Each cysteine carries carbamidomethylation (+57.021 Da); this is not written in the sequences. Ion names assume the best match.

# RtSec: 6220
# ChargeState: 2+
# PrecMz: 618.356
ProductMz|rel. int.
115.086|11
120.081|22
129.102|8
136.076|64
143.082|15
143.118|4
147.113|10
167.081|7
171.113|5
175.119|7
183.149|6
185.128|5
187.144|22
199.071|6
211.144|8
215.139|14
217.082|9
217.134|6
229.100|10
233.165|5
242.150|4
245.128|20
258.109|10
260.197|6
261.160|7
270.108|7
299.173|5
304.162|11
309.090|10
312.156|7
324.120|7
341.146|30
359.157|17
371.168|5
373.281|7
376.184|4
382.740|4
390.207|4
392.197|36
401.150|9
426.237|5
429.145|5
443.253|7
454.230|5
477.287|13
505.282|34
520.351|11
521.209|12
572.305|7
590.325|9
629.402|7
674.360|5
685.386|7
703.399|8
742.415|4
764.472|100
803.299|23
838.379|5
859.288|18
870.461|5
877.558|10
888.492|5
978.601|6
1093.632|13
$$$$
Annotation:
147.113  y1 +K
260.197  y2 +L
373.281  y3 +L
520.351  y4 +F
764.472  y6 +PF
382.740  y6^2+
877.558  y7 +I
978.601  y8 +T
1093.632  y9 +D
143.082  b2 +AA
258.109  b3 +D
359.157  b4 +T
129.102  y1-H2O
341.146  b4-H2O
454.230  b5-H2O
115.086  a2
392.197  internal PFF
505.282  internal IPFF
120.081  immonium F
Proposed sequence: AADTIPFFLLK
How sure: 99%
Molecular formula: C61H94N12O15; Calculated monoisotopic mass: 1234.6962 Da; Bond coverage: 8 of 10; Protein: SUMO-activating enzyme subunit 1 (g.14030, A0A1B6H1U8); Residues: 230-240; Observed mass: 1234.697 Da; Stretches of unproven order: P6-F7

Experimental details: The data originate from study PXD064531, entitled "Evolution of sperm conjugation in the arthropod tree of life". The sample: organism: Cuerna striata; material: spermatostyles (pooled from several males); extract: SDS-PAGE gel slice, in-gel tryptic digest; fraction: gel slice 3. Digested with trypsin. Spectra were acquired on Orbitrap Fusion Lumos.